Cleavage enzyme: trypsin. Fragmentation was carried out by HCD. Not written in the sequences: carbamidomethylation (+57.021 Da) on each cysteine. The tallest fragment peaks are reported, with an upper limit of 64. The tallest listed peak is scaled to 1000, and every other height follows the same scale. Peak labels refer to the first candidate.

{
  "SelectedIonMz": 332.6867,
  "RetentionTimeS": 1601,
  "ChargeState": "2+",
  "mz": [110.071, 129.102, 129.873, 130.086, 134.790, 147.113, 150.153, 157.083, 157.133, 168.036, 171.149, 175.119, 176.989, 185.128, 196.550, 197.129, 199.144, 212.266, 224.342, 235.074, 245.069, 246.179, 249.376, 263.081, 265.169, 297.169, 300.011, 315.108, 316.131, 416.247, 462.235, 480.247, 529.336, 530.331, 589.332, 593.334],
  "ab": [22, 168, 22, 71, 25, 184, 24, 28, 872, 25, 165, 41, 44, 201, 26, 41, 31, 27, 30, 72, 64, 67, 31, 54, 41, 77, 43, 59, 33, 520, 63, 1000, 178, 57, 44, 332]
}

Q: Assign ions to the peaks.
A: {"147.113": "y1+", "246.179": "y2+", "480.247": "y4+", "593.334": "y5+", "297.169": "y5++", "185.128": "b2+", "129.102": "y1-H2O+", "130.086": "y1-NH3+", "416.247": "y4-CH4SO+", "462.235": "y4-H2O+", "529.336": "y5-CH4SO+", "265.169": "y5-CH4SO++", "157.133": "a2+", "235.074": "internal M[Oxidation]S"}

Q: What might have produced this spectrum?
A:
1. ALM[Oxidation]SVK: high